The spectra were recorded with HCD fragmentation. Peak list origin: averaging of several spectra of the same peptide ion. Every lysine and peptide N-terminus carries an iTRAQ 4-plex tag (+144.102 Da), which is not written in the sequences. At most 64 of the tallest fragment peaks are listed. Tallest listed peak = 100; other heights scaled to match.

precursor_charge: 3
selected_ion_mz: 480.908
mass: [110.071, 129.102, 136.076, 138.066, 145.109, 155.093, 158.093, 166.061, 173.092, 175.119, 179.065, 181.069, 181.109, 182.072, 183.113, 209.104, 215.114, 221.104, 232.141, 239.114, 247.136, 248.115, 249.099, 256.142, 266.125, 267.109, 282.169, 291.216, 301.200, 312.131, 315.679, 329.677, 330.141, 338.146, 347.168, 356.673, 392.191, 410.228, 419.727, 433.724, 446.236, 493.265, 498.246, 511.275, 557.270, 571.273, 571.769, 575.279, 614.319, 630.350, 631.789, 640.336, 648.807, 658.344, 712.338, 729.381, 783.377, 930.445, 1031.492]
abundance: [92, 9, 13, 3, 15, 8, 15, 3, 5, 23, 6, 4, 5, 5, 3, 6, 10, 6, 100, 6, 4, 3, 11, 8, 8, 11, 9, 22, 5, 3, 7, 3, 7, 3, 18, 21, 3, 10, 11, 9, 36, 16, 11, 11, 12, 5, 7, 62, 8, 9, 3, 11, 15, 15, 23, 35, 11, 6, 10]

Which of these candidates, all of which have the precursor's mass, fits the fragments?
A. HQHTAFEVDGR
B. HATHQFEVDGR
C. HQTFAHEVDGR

C fits best.

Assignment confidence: confident
Interpreted peaks: {"imm(H)": 110.071, "whole tag": 145.109, "y1-NH3": 158.093, "y1": 175.119, "int AH-CO": 181.109, "int AH": 209.104, "y2-NH3": 215.114, "y2": 232.141, "int HE-CO": 239.114, "b3-H2O++": 247.136, "int HE-H2O": 249.099, "b3++": 256.142, "int HE": 267.109, "b1": 282.169, "b4++": 329.677, "y3-NH3": 330.141, "int AHE": 338.146, "y3": 347.168, "y6++": 356.673, "y7++": 392.191, "b2": 410.228, "b6++": 433.724, "y4": 446.236, "b3-H2O": 493.265, "b7++": 498.246, "b3": 511.275, "y5-H2O": 557.270, "y10-H2O++": 571.273, "y10-NH3++": 571.769, "y5": 575.279, "a4": 630.350, "b4-H2O": 640.336, "b4": 658.344, "y6": 712.338, "b5": 729.381, "y7": 783.377, "y8": 930.445, "y9": 1031.492}